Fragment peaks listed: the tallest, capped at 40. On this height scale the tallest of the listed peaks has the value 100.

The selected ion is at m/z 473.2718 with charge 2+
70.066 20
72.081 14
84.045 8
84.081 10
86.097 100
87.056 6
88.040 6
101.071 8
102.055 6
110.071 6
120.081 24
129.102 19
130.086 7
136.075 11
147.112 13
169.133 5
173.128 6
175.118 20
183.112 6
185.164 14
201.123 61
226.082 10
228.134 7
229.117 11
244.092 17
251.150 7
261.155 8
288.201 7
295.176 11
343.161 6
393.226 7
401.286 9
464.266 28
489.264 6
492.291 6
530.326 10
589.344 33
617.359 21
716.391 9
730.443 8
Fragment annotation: 175.118 (y1 +R), 288.201 (y2 +I), 401.286 (y3 +L), 530.326 (y4 +E), 617.359 (y5 +S), 730.443 (y6 +L), 101.071 (a1), 464.266 (p-H2O^2), 84.045 (imm. E-H2O), 86.097 (imm. L/I), 102.055 (imm. E)
Rank 1: QSLSELIR - 99%
Calculated mass: 944.5291 Da
Error: -0.1 ppm
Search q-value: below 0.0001
Measured neutral mass: 944.529 Da

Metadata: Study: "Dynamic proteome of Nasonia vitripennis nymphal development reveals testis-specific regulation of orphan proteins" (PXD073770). This sample is of Nasonia vitripennis origin. For digestion, trypsin was used. The spectra were recorded on Q Exactive HF.